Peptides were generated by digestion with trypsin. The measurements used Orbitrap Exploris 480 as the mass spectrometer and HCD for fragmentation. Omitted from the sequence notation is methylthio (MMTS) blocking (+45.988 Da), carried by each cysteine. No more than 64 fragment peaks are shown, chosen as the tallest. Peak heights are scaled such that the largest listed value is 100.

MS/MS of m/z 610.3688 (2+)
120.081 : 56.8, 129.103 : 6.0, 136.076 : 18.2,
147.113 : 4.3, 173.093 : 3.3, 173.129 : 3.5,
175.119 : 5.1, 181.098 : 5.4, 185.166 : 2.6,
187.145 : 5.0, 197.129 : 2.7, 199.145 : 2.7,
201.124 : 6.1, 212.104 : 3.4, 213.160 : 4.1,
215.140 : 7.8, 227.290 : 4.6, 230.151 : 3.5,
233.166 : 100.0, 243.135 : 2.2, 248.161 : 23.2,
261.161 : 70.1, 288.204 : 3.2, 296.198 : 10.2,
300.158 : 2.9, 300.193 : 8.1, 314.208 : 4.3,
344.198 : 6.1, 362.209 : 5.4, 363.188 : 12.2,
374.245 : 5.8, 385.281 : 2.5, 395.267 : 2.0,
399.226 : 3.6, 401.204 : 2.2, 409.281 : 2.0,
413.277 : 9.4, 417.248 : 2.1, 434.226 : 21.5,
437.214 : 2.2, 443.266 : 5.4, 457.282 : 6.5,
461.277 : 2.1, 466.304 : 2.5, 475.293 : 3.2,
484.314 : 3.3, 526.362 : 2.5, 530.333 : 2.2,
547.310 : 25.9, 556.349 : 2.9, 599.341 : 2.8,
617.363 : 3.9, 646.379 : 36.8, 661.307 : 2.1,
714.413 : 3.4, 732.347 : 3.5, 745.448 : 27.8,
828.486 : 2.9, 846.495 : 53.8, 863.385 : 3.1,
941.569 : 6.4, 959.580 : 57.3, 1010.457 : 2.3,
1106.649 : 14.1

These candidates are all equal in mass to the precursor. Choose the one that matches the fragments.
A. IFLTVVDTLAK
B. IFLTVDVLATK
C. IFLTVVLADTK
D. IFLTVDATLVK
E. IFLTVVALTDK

IFLTVVLADTK, candidate C.

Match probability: 99%
Peak identities: 233.166: a_2; 261.161: b_2; 959.580: y_9; 120.081: imm. F; 846.495: y_8; 646.379: y_6; 745.448: y_7; 547.310: y_5; 248.161: y_2; 434.226: y_4; 1106.649: y_10; 363.188: y_3; 296.198: int LTV-H2O; 413.277: int LTVV; 300.193: int TVV; 215.140: int LT; 457.282: b_4-H2O; 941.569: y_9-H2O; 344.198: int FLT-H2O; 201.124: int TV; 129.103: y_1-H2O; 374.245: b_3; 362.209: int FLT; 187.145: int LT-CO; 147.113: y_1; 314.208: int LTV; 213.160: int VL; 399.226: int VLAD; 173.129: int TV-CO; 230.151: y_2-H2O; 475.293: b_4; 556.349: b_5-H2O; 300.158: int LAD; 828.486: y_8-H2O; 197.129: int LT-H2O; 199.145: int VV; 185.166: int VL-CO; 401.204: int LADT; 461.277: int FLTV